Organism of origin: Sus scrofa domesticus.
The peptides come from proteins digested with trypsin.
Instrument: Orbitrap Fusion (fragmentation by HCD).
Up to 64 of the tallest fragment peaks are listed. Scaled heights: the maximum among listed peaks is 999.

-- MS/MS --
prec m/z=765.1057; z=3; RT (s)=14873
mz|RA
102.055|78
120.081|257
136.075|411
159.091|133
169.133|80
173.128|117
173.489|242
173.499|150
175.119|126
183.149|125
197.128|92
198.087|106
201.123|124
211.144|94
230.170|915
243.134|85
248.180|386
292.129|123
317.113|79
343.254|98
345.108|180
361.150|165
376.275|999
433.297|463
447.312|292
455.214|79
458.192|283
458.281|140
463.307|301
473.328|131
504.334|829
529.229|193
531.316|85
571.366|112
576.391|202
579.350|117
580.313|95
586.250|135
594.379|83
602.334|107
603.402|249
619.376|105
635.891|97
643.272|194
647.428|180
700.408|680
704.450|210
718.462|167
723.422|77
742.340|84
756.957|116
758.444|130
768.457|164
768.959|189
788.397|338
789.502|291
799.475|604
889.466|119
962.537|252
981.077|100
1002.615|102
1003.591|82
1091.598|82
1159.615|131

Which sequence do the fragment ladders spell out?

The precursor ion at m/z 765.1057 carries charge 3+, so its neutral mass is 2292.295 Da.

Reading from the C-terminal end, the y series starts at water plus a proton (19.018):
y1 376.275: +357.257 = K(+229.16)
y2 447.312: +71.037 = A
y3 504.334: +57.022 = G
y4 603.402: +99.068 = V
y5 704.450: +101.048 = T
y(n) 1003.591: +299.141 = an open gap
From the last y ion to the whole peptide (MH+): 1289.71 = an open gap

b ladder as read from the N-terminus, with a proton (1.007) as the base:
b(n) 458.281: +457.274 = a gap, perhaps D + L/I, or E + V, or M + P, after taking off the terminal +229.16
b(n) 571.366: +113.085 = L/I
b(n) 700.408: +129.042 = E
b(n) 799.475: +99.067 = V
b(n) 962.537: +163.062 = Y

b 962.537 plus y 1003.591 differs from the neutral mass plus two protons by 328.18 = an open gap

Putting the steps together: [457.274 Da]LEVY[328.18 Da][299.141 Da]TVGAK(tmt). This is not a full sequence. I and L are not distinguished.

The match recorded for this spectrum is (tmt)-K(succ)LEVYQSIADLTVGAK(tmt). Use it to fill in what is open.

457.274 = (tmt)-K(succ) (calculated 457.274)
328.18 = QSI (calculated 328.175)
299.141 = ADL (calculated 299.148)
The peptide's calculated mass is 2292.298 Da.

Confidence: 90%
Peak identities: 376.28 y1, 447.31 y2, 504.33 y3, 603.40 y4, 704.45 y5, 1003.59 y8, 458.28 b1, 571.37 b2, 700.41 b3, 799.48 b4, 962.54 b5, 1159.62 b7-18, 580.31 b7-18^2, 102.06 Imm-E, 136.08 Imm-Y, 230.17 cleaved tag